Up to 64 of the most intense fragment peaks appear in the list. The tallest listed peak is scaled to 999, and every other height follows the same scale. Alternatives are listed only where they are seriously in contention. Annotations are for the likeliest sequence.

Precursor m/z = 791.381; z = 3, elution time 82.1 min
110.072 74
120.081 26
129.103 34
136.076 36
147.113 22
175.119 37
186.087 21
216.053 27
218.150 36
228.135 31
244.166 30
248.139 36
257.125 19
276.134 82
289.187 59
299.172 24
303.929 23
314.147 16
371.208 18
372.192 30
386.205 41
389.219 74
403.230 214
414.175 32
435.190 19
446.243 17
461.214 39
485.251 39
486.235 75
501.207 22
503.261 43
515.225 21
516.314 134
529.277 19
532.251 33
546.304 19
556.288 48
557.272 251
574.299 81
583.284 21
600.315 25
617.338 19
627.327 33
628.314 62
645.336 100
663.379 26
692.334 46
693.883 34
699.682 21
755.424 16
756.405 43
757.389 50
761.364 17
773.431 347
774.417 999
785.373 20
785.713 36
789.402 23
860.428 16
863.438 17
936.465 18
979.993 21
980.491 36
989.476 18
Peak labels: {"y1 +R": 175.12, "y6": 789.40, "y11++": 692.33, "y15++": 936.47, "b3 +(ac)-AYH": 414.18, "b4 +S": 501.21, "b6 +FL": 761.36, "b7 +V": 860.43, "b8 +E": 989.48, "b10++ +PI": 600.32, "b8-H2O++": 486.24, "precursor-H2O+++": 785.37, "precursor-NH3+++": 785.71, "immonium H": 110.07, "immonium F": 120.08, "immonium Y": 136.08}
Matches: {"(ac)-AYHSFLVEPISC(cam)HAWNKDR": 0.90}
Mods: acetylation on the N-terminus and carbamidomethylation on C12 | Molecular formula: C107H154N30O30S | Calculated mass: 2371.1168 Da | Matched intensity: 13% | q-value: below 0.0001 | Observed mass: 2371.121 Da | Residues whose order the peaks leave open: A1-H3, F5-L6, P9-I10, S11-H13, A14-D18

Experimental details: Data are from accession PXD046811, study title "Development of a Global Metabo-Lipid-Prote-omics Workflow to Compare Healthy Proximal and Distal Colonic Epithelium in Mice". Taxon: Mus musculus. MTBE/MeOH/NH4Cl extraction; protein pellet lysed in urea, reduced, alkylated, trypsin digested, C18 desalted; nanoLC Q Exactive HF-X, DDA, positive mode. Recorded for this sample: genotype: wild type; health: healthy. Protein digestion was performed with trypsin. Spectra were acquired by HCD fragmentation; the instrument was Q Exactive HF-X.